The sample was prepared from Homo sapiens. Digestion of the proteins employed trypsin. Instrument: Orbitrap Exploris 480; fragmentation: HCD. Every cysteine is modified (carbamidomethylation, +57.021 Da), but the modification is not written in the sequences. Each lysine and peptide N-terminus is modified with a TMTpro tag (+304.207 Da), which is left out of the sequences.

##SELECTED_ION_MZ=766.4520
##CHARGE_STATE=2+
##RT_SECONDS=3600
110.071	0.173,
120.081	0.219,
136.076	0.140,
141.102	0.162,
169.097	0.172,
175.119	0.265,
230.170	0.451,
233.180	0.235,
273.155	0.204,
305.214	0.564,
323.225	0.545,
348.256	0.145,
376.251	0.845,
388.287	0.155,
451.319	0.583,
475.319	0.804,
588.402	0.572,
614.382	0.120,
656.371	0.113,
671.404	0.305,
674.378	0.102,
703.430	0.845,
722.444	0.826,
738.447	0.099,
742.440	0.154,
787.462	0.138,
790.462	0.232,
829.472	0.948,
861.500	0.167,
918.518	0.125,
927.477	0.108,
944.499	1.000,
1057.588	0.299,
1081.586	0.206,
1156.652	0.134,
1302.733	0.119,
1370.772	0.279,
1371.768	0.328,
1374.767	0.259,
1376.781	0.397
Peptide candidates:
1. AVIN(+0.98)SAGYK (prob. 99%)
PTMs: deamidation on N4
Precursor error: -0.5 ppm
Source protein: Protein Niban 2 (NIBAN2, Q96TA1)
Order taken from the database: none
Peak annotations: 136.076 [Imm-Y]; 305.214 [tag ion]; 348.256 [a1]; 376.251 [b1]; 451.319 [y1]; 475.319 [b2]; 588.402 [b3]; 614.382 [y2]; 671.404 [y3]; 703.430 [b4]; 742.440 [y4]; 790.462 [b5]; 829.472 [y5]; 861.500 [b6]; 918.518 [b7]; 927.477 [y6-NH3]; 944.499 [y6]; 1057.588 [y7]; 1081.586 [b8]; 1156.652 [y8]